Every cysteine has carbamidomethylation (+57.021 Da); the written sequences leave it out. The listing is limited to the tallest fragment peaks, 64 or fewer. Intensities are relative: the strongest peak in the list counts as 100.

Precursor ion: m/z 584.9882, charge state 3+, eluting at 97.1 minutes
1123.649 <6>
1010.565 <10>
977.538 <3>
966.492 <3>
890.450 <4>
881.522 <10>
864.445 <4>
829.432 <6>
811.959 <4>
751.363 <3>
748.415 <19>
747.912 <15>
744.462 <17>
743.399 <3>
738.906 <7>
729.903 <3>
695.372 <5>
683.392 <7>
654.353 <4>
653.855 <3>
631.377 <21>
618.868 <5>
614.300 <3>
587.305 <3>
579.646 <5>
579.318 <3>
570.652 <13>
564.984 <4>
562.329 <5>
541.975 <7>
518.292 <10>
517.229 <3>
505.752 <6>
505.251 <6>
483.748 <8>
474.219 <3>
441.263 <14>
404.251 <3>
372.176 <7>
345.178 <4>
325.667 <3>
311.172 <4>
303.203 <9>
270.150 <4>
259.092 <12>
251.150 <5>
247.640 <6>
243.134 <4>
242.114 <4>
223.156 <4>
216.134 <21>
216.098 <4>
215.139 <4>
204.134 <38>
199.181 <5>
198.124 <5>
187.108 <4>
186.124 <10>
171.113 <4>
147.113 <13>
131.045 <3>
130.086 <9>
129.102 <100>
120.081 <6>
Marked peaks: y1 = 147.113 | y2 = 204.134 | y3 = 303.203 | y4 = 404.251 | y5 = 518.292 | y6 = 631.377 | y7 = 744.462 | y8 = 881.522 | y8++ = 441.263 | y9 = 1010.565 | y10 = 1123.649 | y10++ = 562.329 | y11++ = 618.868 | y12++ = 683.392 | y13++ = 747.912 | y14++ = 811.959 | b1 = 131.045 | b4 = 517.229 | b6 = 743.399 | b8++ = 505.251 | y1-H2O = 129.102 | y1-NH3 = 130.086 | y2-H2O = 186.124 | y2-NH3 = 187.108 | y13-H2O++ = 738.906 | b2-NH3 = 242.114 | precursor-NH3+++ = 579.318 | EI-CO internal = 215.139 | NT internal = 216.098 | HL-CO internal = 223.156 | EI internal = 243.134 | HL internal = 251.150 | EE internal = 259.092 | EEI internal = 372.176 | b8++ isotope = 505.752 | y13++ isotope = 748.415
Possible sequences:
#1 (carb)-SKEEILEHLINTVGK, leaning, 80%
#2 another sequence or form, doubtful, 20%

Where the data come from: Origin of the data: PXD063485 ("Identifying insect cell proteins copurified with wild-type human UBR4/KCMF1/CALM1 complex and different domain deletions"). In terms of species, the sample is from Trichoplusia ni. Recorded for this sample: strain: High Five cells; material: purified recombinant human UBR4/KCMF1/CALM1 complex with copurified insect proteins; extract: HisTrap affinity and size-exclusion purification. Enzyme: trypsin. Recorded with HCD fragmentation (instrument: Orbitrap Exploris 480).